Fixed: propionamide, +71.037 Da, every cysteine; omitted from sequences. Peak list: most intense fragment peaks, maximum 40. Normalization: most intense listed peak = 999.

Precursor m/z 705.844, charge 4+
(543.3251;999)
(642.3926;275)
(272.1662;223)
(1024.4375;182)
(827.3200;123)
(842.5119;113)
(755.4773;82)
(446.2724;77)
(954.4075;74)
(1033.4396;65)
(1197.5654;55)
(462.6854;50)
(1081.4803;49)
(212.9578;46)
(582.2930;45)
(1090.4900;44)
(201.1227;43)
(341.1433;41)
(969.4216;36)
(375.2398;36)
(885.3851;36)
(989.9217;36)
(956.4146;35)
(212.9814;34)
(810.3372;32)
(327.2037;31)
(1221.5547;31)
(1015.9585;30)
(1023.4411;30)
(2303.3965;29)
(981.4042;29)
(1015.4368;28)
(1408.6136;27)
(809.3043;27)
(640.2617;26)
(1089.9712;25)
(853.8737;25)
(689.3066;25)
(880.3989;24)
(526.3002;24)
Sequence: GPGEGAGEGDPVGGRDPGSGSGGASLVPAVTR
Match confidence: good, 90%
Calculated monoisotopic mass: 2819.3434 Da
Matched intensity: 80%
Bonds covered: 12 of 31
Protein: Solute carrier family 26 member 1 (SLC26A1, A0A3Q1M3P2)
Protein positions: 721-752
Protein's organism: Bos taurus
Precursor neutral mass: 2819.347 Da
Fragment assignments:
(543.3251;999) <y5>
(642.3926;275) <y6>
(272.1662;223) <y5++>
(1024.4375;182) <b25-H2O++>
(827.3200;123) <b10>
(842.5119;113) <y8>
(755.4773;82) <y7>
(446.2724;77) <y4>
(954.4075;74) <b23++>
(1033.4396;65) <b25++>
(1197.5654;55) <unassigned>
(462.6854;50) <unassigned>
(1081.4803;49) <b26-NH3++>
(212.9578;46) <unassigned>
(582.2930;45) <unassigned>
(1090.4900;44) <unassigned>
(201.1227;43) <SL internal>
(341.1433;41) <b4>
(969.4216;36) <unassigned>
(375.2398;36) <y3>
(885.3851;36) <unassigned>
(989.9217;36) <b24++>
(956.4146;35) <unassigned>
(212.9814;34) <unassigned>
(810.3372;32) <unassigned>
(327.2037;31) <unassigned>
(1221.5547;31) <unassigned>
(1015.9585;30) <unassigned>
(1023.4411;30) <b12>
(2303.3965;29) <unassigned>
(981.4042;29) <b24-NH3++>
(1015.4368;28) <unassigned>
(1408.6136;27) <b16>
(809.3043;27) <b10-H2O>
(640.2617;26) <unassigned>
(1089.9712;25) <b26++>
(853.8737;25) <b20++>
(689.3066;25) <unassigned>
(880.3989;24) <unassigned>
(526.3002;24) <y5-NH3>

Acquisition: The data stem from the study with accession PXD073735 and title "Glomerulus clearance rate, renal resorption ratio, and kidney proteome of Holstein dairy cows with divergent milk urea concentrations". Sampled organism(s): Bos taurus. For digestion, trypsin was used. Instrument = Q Exactive HF.